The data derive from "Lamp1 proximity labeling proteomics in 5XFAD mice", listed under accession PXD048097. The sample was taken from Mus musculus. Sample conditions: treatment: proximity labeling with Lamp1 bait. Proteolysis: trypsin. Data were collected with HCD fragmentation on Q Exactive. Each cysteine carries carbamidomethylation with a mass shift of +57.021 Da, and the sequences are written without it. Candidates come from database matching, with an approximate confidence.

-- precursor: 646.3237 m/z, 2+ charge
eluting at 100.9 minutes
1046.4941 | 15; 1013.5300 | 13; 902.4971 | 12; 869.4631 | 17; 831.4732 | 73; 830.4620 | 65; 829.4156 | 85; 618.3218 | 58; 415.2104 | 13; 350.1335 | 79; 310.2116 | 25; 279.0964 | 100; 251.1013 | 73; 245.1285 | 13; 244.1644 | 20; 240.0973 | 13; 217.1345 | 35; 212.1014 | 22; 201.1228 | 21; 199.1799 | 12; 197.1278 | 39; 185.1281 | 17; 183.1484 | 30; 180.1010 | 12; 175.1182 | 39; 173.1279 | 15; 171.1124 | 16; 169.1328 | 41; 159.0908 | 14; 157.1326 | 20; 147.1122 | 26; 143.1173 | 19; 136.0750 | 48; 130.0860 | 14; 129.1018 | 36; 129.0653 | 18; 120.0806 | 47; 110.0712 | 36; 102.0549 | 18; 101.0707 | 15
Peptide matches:
  DYALPNPSWTK, probability 90%
Theoretical neutral mass: 1290.6245 Da
Precursor error: +6.5 ppm
Explained intensity: 48%
Bond coverage: 5 of 10
Organism: Mus musculus
Order not fixed by the main ion series: D1-Y2, P5-N6, P7-T10
Annotated peaks:
y1-H2O+: 129.1018
y1-NH3+: 130.0860
Y immonium: 136.0750
y1+: 147.1122
internal-AL-CO: 157.1326
W immonium: 159.0908
internal-AL: 185.1281
internal-PN: 212.1014
a2+: 251.1013
b2+: 279.0964
b3+: 350.1335
y7++: 415.2104
y5+: 618.3218
y7+: 829.4156
y9+: 1013.5300